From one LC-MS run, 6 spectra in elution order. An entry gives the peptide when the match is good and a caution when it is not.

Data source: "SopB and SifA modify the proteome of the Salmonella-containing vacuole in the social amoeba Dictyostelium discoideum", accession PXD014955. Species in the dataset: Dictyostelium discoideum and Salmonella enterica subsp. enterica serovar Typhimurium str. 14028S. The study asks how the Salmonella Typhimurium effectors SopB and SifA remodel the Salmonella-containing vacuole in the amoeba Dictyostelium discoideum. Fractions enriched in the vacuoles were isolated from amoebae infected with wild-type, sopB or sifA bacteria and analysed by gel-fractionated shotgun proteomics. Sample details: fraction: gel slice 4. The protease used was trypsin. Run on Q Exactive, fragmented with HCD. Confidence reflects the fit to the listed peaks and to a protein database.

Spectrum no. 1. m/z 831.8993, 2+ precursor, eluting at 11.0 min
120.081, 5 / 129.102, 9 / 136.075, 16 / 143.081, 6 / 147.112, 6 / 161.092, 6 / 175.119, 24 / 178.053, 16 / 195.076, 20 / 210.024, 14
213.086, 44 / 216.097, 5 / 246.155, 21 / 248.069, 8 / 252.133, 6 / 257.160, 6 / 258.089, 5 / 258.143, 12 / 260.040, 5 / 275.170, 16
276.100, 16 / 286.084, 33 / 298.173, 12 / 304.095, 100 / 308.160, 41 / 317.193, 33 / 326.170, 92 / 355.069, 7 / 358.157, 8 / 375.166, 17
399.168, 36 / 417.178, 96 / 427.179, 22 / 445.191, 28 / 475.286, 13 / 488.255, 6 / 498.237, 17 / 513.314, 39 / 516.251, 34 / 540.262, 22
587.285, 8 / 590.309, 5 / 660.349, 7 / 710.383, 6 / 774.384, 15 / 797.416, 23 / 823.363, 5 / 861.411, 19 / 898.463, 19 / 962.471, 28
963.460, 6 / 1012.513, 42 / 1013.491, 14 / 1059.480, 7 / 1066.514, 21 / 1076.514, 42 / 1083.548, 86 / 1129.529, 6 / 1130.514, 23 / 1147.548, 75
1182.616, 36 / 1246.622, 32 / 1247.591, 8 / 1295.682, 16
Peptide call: [Acetyl]-TC[Carbamidomethyl]LVANTSNM[Oxidation]PVAAR
Probability correct: 0.85
Modified residues: acetylation on the N-terminus, carbamidomethylation on C2 and oxidation on M10; Formula: C67H115N21O24S2; Taxon: Dictyostelium discoideum
Assigned peaks:
143.081 → internal AA
175.119 → y1
216.097 → internal NT
246.155 → y2
276.100 → a2
286.084 → b2-18
304.095 → b2
317.193 → y3
399.168 → b3-18
417.178 → b3
488.255 → a4
498.237 → b4-18
513.314 → y5
516.251 → b4
587.285 → b5
660.349 → y6
774.384 → y7
962.471 → y9
1012.513 → y10-64
1059.480 → y10-17
1076.514 → y10
1083.548 → y11-64
1130.514 → y11-17
1147.548 → y11
1182.616 → y12-64
1246.622 → y12

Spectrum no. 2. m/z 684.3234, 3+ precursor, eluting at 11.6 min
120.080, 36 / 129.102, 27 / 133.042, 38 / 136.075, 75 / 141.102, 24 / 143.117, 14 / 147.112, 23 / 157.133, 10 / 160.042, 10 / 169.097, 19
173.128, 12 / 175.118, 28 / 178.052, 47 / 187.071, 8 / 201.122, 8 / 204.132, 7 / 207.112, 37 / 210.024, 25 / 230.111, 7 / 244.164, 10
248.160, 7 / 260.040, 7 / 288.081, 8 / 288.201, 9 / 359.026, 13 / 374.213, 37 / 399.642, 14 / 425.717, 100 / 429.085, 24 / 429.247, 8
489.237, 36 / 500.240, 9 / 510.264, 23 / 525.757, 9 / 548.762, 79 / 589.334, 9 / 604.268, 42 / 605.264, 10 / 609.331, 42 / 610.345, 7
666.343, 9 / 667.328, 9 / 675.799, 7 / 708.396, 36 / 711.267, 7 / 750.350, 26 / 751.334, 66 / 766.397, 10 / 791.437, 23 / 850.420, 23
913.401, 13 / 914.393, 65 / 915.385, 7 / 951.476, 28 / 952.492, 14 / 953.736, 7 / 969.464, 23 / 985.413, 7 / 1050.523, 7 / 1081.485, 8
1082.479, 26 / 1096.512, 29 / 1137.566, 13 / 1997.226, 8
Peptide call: TVTHAVVTC[Carbamidomethyl]PAYFN[Deamidated]DAQR
Probability correct: 0.99
Modified residues: carbamidomethylation on C9 and deamidation on N14; Formula: C89H135N25O29S; Taxon: Dictyostelium discoideum
Assigned peaks:
120.080 → imm F
133.042 → imm C(cam)
136.075 → imm Y
141.102 → internal PA-28
169.097 → internal PA
173.128 → a2
175.118 → y1
187.071 → internal DA
201.122 → b2
374.213 → y3
489.237 → y4
510.264 → b5
604.268 → y5
609.331 → b6
708.396 → b7
751.334 → y6
791.437 → b8-18
914.393 → y7
951.476 → b9-18
969.464 → b9
1082.479 → y9
1137.566 → b11

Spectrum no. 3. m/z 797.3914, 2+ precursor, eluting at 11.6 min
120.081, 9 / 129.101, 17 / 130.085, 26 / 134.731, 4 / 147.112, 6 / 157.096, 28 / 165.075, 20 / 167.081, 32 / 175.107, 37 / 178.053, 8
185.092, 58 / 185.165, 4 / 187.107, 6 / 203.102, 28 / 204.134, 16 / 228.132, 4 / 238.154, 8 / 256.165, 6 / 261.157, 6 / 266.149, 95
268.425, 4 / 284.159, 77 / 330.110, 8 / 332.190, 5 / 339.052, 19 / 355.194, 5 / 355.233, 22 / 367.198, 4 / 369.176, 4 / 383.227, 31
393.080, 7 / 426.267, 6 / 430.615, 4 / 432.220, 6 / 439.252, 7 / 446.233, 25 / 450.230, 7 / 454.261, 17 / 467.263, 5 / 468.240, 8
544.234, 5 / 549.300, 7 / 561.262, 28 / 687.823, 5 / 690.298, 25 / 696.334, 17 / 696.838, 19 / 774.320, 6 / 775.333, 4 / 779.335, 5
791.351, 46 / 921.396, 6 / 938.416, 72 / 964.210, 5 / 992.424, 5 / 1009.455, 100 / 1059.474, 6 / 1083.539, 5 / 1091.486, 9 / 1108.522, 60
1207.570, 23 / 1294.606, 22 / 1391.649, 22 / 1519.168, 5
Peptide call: unassigned

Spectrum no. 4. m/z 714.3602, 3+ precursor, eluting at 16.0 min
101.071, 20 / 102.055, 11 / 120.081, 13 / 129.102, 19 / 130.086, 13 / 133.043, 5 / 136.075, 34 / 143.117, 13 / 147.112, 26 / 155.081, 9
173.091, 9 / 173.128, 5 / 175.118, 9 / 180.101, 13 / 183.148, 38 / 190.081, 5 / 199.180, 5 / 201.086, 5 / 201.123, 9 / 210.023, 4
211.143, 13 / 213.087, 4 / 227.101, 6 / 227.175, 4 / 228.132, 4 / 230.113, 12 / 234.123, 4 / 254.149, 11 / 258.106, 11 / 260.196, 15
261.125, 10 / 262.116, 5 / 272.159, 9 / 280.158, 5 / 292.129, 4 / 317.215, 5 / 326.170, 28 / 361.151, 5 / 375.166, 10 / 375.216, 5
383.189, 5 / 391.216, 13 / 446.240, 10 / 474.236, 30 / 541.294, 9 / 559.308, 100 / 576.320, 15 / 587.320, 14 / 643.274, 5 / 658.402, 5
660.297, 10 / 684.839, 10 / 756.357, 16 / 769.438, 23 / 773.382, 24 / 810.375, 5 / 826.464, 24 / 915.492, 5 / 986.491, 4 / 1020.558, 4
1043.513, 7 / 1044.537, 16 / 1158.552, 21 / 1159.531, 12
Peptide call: IM[Oxidation]NVIGEPIDGC[Carbamidomethyl]GPIPATE[Methyl]K
Probability correct: 0.90
Modified residues: oxidation on M2, carbamidomethylation on C12 and methylation on E19; Formula: C92H153N23O31S2; Taxon: Dictyostelium discoideum
Assigned peaks:
102.055 → imm E
129.102 → y1-18
130.086 → y1-17
133.043 → imm C(cam)
147.112 → y1
155.081 → internal GP
173.091 → internal AT
183.148 → internal PI-28
211.143 → internal PI
227.101 → internal EP
261.125 → b2
272.159 → y2-18
280.158 → y5^2
326.170 → internal PID
361.151 → internal M[Oxidation]NV
375.166 → b3
383.189 → internal PIDG
391.216 → y3
446.240 → a4
474.236 → b4
541.294 → y5-18
559.308 → y5
587.320 → b5
684.839 → y13^2
756.357 → b7-17
769.438 → y7
773.382 → b7
826.464 → y8
986.491 → y9
1043.513 → y10
1158.552 → y11

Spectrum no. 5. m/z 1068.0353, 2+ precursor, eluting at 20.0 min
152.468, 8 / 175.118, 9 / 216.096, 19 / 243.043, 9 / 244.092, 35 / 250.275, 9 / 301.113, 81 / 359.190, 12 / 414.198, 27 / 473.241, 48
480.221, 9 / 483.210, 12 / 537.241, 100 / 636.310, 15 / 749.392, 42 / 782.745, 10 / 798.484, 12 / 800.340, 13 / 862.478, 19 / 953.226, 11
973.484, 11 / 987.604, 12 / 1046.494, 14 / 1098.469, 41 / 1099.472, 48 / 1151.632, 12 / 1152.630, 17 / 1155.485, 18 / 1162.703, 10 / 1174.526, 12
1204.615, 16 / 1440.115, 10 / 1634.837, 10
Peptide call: [Carbamidomethyl]-DAGLSTSEINEVILVGGM[Oxidation]TR
Probability correct: 0.60
Close rivals: D[Carbamidomethyl]AGLSTSEINEVILVGGM[Oxidation]TR - 0.15
The site of the modification is ambiguous.
Assigned peaks under the best match:
175.118 → y1
216.096 → a2
244.092 → b2
301.113 → b3
359.190 → internal GLST
414.198 → b4
473.241 → y5-64
480.221 → y4
537.241 → y5
636.310 → y6
749.392 → y7
798.484 → y8-64
800.340 → b8-18
862.478 → y8
1174.526 → b11
1634.837 → y15

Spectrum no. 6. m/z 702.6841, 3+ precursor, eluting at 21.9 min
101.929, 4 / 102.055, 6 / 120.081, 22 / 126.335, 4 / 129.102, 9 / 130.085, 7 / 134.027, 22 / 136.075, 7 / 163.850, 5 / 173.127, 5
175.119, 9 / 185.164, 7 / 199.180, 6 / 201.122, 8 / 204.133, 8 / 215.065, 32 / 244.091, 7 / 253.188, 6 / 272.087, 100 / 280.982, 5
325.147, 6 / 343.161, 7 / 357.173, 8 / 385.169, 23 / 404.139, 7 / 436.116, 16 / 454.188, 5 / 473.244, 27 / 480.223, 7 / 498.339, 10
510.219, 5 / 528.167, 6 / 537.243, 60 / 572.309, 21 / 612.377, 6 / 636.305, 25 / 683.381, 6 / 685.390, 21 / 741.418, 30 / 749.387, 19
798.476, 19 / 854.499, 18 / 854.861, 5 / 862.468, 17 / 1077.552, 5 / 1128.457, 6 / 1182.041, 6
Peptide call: [Formyl]-DAGLSTSEINEVILVGGM[Oxidation]TR
Probability correct: 0.40
Assigned peaks:
102.055 → imm E
173.127 → internal LS-28
175.119 → y1
201.122 → internal LS
215.065 → b2
244.091 → a3
272.087 → b3
325.147 → internal NEV-18
343.161 → internal NEV
357.173 → a4
385.169 → b4
454.188 → b5-18
473.244 → y5-64
480.223 → y4
537.243 → y5
572.309 → y6-64
636.305 → y6
685.390 → y7-64
749.387 → y7
798.476 → y8-64
862.468 → y8
1128.457 → b11-17